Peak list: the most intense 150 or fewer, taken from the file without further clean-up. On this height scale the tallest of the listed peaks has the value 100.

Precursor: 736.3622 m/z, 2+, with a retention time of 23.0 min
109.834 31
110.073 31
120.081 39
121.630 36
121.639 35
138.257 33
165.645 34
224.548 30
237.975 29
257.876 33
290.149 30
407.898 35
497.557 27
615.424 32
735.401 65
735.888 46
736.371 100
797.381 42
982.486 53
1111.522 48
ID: AAFAEGKTEGFTSR, 90%
Mods: none
Molecular formula: C64H98N18O22
Mass error: -0.3 ppm
Source protein: 60S ribosomal protein L13 (ASPBRDRAFT_49821, A0A1L9UYP9)
Location: 148-161
Protein's organism: Aspergillus brasiliensis
Peak assignments:
120.08 → immonium F
290.15 → b3
797.38 → y7
982.49 → y9
1111.52 → y10

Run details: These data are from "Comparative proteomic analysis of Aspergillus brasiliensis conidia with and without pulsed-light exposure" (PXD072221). The sample was sourced from Aspergillus brasiliensis CBS 101740. Recorded for this sample: strain: CBS 101740; material: conidia; treatment: untreated control; dose: 0 J/cm2. Digestion protease: trypsin. Run on Q Exactive HF.